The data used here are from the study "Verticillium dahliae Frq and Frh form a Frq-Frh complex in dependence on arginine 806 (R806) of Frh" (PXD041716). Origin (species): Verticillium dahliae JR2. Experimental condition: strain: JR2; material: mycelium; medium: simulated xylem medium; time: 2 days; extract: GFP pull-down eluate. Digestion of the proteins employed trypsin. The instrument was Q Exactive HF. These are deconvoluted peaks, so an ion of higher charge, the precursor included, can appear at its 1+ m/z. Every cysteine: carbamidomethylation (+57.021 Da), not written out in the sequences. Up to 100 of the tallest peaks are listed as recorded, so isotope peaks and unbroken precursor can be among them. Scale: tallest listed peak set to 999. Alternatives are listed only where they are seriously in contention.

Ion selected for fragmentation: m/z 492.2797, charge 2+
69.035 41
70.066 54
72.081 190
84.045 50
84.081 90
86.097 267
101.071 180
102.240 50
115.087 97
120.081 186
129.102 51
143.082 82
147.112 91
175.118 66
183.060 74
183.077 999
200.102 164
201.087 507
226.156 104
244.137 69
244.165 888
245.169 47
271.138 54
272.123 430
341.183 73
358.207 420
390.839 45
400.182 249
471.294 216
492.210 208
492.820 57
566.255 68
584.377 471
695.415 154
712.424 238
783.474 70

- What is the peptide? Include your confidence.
  (+42.01)-SAAQLLNPK 0.99

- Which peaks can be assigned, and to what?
  immonium P	70.066
immonium Q-NH3	84.045
immonium K-NH3	84.081
immonium L/I	86.097
immonium Q	101.071
int AA-CO	115.087
y1-H2O	129.102
int AA	143.082
y1	147.112
b2-H2O	183.077
int AQ	200.102
b2	201.087
y2-H2O	226.156
y2	244.165
y2 13C	245.169
int AAQ	271.138
b3	272.123
y3-NH3	341.183
y3	358.207
b4	400.182
y4	471.294
y5	584.377
y6-NH3	695.415
y6	712.424
y7	783.474

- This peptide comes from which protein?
  T-complex protein 1 subunit zeta (BJF96_g4980, A0AA44WM21), residues 2 to 10; the same sequence is also encoded elsewhere (other genes: 1).

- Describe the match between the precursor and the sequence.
  Error in ppm: +0.1 (calculated m/z 492.2796).

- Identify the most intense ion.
  The ion b2-H2O gives the peak at m/z 183.077; it corresponds to the first 2 residues (SA), charge 1+ after loss of water.